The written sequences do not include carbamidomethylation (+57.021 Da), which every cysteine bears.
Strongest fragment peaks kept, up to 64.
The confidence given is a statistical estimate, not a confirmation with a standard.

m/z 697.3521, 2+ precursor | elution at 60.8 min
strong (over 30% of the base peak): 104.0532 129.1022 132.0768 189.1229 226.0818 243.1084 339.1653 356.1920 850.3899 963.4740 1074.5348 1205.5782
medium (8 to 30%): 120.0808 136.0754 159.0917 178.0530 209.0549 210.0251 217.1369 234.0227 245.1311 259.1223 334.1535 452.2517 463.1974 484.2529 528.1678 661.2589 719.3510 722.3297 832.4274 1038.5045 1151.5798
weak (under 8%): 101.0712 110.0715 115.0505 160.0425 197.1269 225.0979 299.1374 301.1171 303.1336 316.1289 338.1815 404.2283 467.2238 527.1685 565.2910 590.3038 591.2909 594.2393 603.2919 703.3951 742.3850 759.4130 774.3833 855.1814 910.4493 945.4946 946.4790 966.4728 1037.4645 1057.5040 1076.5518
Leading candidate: NQIGAKFWEMIG
Confidence: very strong
Molecular formula: C64H96N16O17S; Backbone bonds with an ion: 7 of 11; Source protein: Tubulin beta-1 chain (TUBB1, Q9H4B7); Protein positions: 14-25; Organism: Homo sapiens; Neutral mass: 1392.690 Da; Order not fixed by the main ion series: N1-Q2, G4-A5, K6-F7, I11-G12
Fragment assignments: {"243.1084": "b2", "1074.5348": "b9", "963.4740": "y8-H2O", "1205.5782": "b10", "339.1653": "b3-NH3", "189.1229": "y2", "226.0818": "b2-NH3", "356.1920": "b3", "104.0532": "M immonium", "1038.5045": "y9", "120.0808": "F immonium", "217.1369": "MI-CO internal", "159.0917": "W immonium", "245.1311": "MI internal", "334.1535": "FW internal", "484.2529": "b5", "463.1974": "FWE internal", "1151.5798": "y10", "945.4946": "b8", "591.2909": "KFWE internal", "594.2393": "FWEM internal", "603.2919": "b10^2", "316.1289": "WE internal", "101.0712": "Q immonium", "467.2238": "b5-NH3", "910.4493": "y7", "1057.5040": "b9-NH3", "404.2283": "GAKF internal", "225.0979": "b2-H2O", "742.3850": "b7-NH3", "759.4130": "b7", "338.1815": "b3-H2O"}

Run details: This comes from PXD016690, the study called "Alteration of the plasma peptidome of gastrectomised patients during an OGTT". The biological material was derived from Homo sapiens. Sample conditions: material: blood plasma; extract: acetonitrile precipitation and HLB solid-phase extraction (peptides). The spectra come from peptides that were not subjected to protease digestion. Measured on Q Exactive.